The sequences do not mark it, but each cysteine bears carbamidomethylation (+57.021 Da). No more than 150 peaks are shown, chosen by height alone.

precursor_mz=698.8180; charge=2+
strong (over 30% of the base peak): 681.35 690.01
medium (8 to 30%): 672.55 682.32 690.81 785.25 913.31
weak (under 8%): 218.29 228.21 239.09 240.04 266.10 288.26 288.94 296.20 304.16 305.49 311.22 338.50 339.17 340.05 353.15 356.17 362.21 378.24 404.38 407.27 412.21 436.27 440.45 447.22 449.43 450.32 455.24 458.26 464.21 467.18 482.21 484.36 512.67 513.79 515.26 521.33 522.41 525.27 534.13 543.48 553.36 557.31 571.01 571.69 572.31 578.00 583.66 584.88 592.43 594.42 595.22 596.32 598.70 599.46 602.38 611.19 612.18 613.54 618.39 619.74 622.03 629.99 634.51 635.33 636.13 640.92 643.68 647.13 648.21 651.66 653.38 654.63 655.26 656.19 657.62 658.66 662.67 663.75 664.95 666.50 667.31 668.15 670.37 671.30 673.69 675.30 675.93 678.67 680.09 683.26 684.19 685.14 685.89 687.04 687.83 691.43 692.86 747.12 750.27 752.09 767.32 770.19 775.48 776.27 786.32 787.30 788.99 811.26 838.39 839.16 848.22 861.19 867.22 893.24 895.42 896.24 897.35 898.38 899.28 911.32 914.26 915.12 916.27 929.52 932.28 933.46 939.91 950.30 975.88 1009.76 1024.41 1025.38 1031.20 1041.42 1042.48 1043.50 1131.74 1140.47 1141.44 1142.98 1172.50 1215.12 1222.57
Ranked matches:
* QQVQQSSFCER (confidence 99%)
Modified residues: only the fixed ones | Elemental formula: C56H89N19O21S | Monoisotopic mass: 1395.6201 Da | Intensity explained: 49% | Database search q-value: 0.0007 | Observed mass: 1395.621 Da | Residues whose order the peaks leave open: C9-R11
Matched peaks: 690.01 p-H2O++, 681.35 b6-H2O, 913.31 y7, 785.25 y6, 1041.42 y8, 914.26 y7 isotope, 464.21 y3, 1140.47 y9, 595.22 b5-NH3, 786.32 b7, 521.33 y8++, 1141.44 y9 isotope, 611.19 y4, 356.17 b3, 467.18 b4-NH3, 787.30 b7 isotope, 239.09 b2-H2O, 339.17 b3-NH3, 596.32 b5-NH3 isotope, 895.42 y7-H2O

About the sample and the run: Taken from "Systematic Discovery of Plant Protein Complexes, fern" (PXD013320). Taxon: Ceratopteris richardii. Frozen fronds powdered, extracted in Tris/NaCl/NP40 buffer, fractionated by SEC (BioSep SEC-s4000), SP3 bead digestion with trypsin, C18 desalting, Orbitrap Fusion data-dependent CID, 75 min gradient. The protease here was trypsin. These spectra were measured on Orbitrap Fusion. Fragments were measured at unit resolution, so match them within 0.5 m/z.